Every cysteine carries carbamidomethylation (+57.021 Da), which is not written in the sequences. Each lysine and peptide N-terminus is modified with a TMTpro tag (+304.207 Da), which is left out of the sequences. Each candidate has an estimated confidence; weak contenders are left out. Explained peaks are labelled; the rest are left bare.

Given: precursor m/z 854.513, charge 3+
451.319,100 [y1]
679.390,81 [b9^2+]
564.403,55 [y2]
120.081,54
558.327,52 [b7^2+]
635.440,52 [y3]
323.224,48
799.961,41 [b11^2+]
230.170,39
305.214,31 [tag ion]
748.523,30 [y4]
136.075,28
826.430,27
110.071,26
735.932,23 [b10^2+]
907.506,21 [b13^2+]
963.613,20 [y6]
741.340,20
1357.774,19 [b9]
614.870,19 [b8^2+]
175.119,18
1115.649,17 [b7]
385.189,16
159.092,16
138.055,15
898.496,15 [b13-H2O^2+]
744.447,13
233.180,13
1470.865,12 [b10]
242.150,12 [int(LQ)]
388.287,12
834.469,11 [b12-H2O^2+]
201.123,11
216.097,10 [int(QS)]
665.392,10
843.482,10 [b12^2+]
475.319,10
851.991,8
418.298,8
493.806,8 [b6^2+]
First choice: RNVQALEIELQSQLALK
Est. probability: 0.99
Modifications: only the fixed ones | Share of listed intensity explained: 62% | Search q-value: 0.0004 | Protein's organism: Homo sapiens | Neutral mass: 2560.517 Da

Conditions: Sample source (organism): Homo sapiens. The proteins underwent trypsin digestion. Note that the data were acquired on Orbitrap Exploris 480 with HCD fragmentation.